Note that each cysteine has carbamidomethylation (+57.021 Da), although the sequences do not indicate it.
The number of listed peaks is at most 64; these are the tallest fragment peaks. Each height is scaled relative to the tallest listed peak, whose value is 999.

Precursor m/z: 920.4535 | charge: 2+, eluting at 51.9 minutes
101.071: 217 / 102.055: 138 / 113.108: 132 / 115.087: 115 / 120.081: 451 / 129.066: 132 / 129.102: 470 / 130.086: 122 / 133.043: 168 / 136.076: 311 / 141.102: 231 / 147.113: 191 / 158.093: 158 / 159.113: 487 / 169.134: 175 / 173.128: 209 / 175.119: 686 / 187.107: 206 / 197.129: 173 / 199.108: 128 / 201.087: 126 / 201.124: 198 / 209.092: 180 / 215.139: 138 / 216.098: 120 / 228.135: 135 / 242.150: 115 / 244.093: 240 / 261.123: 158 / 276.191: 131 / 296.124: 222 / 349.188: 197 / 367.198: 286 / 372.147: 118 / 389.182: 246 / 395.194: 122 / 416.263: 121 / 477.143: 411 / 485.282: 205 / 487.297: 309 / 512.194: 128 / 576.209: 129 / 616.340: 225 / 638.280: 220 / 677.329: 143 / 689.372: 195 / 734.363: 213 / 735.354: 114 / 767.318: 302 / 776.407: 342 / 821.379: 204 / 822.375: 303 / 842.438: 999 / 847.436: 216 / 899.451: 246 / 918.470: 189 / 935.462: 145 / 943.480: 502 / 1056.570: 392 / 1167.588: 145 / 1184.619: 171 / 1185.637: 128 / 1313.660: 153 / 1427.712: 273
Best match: EPSVNEQLTPEEALQR
Probability correct: 99%
Modifications: none
Elemental formula: C77H126N22O30
Theoretical neutral mass: 1838.9010 Da
Share of listed intensity explained: 40%
Cleavages seen: 10 of 15
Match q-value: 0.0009
Species: Drosophila melanogaster
Measured neutral mass: 1838.892 Da
Labelled peaks:
mz,ion
175.119,y1
416.263,y3
487.297,y4
616.340,y5
842.438,y7
943.480,y8
1056.570,y9
1184.619,y10
1313.660,y11
1427.712,y12
158.093,y1-17
1167.588,y10-17
847.436,y15-17^2
209.092,b2-18
296.124,b3-18
395.194,b4-18
638.280,b6-18
767.318,b7-17
102.055,a1
199.108,a2
101.071,imm. Q

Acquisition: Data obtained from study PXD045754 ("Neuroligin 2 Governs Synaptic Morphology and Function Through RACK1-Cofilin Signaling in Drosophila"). Taxonomy: Drosophila melanogaster. The sample: extract: affinity pull-down. Protease for the digest: trypsin. Setup: Q Exactive, HCD.